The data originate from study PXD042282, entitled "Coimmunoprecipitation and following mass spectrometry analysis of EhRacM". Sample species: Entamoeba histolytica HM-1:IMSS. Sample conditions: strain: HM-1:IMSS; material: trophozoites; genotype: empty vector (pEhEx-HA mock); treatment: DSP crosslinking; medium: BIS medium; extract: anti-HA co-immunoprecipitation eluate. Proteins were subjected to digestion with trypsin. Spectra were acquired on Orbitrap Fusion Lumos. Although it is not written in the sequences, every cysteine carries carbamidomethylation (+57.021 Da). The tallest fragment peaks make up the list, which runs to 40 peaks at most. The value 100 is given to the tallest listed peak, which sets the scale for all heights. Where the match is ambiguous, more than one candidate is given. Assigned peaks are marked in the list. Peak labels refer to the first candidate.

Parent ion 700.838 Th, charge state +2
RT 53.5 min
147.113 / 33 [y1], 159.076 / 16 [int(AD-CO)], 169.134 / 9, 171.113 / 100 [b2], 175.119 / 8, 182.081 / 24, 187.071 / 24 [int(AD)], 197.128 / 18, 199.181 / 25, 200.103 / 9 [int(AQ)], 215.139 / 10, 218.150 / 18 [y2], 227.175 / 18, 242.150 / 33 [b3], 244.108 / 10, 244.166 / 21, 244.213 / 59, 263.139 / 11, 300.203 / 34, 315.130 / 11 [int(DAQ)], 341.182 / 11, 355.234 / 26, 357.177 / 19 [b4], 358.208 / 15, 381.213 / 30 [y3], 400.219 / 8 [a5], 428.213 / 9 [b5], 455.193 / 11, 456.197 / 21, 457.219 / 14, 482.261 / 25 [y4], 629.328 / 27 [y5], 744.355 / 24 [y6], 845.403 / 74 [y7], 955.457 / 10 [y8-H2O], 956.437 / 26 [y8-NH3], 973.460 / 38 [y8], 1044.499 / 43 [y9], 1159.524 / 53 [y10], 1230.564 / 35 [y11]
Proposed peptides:
#1 GLADAQTDFTYAK (confidence 99%)
Molecular formula: C62H93N15O22
Monoisotopic mass: 1399.6620 Da
Backbone bonds with an ion: 11 of 12
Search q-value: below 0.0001
Protein match: Uncharacterized protein (EHI_026470, C4M5W7)
Protein's organism: Entamoeba histolytica
Observed mass: 1399.661 Da
Residues whose order the peaks leave open: G1-L2